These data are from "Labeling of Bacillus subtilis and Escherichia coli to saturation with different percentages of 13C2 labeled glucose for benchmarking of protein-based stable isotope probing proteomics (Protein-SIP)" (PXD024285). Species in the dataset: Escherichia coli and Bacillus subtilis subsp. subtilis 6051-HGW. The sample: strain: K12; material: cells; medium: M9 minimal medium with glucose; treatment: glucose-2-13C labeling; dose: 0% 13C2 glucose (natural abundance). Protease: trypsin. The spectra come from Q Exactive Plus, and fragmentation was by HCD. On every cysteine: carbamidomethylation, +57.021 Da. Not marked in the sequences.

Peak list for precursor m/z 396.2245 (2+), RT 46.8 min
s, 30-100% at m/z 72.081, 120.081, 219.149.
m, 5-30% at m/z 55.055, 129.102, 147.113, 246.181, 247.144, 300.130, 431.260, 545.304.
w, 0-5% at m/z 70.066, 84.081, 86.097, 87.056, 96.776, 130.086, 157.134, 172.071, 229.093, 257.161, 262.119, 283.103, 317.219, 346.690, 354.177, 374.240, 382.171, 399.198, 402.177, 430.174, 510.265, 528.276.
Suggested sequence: VFNGGAVK, 0.99
Mods: none; Elemental formula: C36H58N10O10; Monoisotopic mass: 790.4337 Da; Share of listed intensity explained: 92%; Backbone bonds with an ion: 7 of 7; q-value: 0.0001; From protein: D-methionine-binding lipoprotein MetQ (metQ, Q8X8V9); Order taken from the database: none
Peak labels:
72.081: V immonium
84.081: K-NH3 immonium
87.056: N immonium
120.081: F immonium
129.102: y1-H2O+
130.086: y1-NH3+
147.113: y1+
172.071: NG internal
219.149: a2+
229.093: NGG internal
246.181: y2+
247.144: b2+
262.119: FN internal
300.130: NGGA internal
317.219: y3+
346.690: y7++
374.240: y4+
431.260: y5+
528.276: y6-NH3+
545.304: y6+